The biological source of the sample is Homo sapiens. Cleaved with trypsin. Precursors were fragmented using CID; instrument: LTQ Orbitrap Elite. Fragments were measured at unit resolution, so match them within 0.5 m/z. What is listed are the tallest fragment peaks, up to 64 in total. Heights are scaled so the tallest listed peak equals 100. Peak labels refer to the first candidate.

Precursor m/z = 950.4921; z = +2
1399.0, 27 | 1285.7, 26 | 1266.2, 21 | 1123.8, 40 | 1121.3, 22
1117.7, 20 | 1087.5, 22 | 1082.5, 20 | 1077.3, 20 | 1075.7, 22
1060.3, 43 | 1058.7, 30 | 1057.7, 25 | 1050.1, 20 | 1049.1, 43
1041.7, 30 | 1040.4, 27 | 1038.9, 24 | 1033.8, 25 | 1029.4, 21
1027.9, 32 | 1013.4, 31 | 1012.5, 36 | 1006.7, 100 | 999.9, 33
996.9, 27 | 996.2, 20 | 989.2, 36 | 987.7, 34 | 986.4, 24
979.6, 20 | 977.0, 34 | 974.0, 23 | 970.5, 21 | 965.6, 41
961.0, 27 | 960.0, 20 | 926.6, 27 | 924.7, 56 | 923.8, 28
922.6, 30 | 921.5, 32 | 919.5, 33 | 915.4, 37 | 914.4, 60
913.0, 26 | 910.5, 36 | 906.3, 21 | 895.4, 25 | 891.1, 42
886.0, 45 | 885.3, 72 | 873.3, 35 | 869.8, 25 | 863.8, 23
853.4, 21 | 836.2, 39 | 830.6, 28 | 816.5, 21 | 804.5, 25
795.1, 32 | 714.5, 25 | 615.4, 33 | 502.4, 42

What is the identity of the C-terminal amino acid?
Lysine [K].

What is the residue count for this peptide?
Residues: 17.

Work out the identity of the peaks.
502.4 -> y(4), 615.4 -> y(5) +L, 714.5 -> y(6) +V, 914.4 -> y(8) +AE, 1027.9 -> y(9) +I, 836.2 -> y(15) 2+, 873.3 -> b(8), 986.4 -> b(9) +I, 1057.7 -> b(10) +A, 1285.7 -> b(12) +EV, 1040.4 -> b(10)-NH3, 915.4 -> y(8) isotope

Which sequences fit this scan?
[Carbamyl]-SVQNDSQAIAEVLNQLK (confidence 85%)

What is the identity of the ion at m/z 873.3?
Assignment for m/z 873.3: b(8), i.e. the first 8 residues (SVQNDSQA), charge 1+.

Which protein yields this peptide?
Desmoplakin (DSP, P15924), residues 711 to 727.

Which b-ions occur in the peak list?
b8, b9, b10 and b12.

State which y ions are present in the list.
y4, y5, y6, y8, y9 and y15.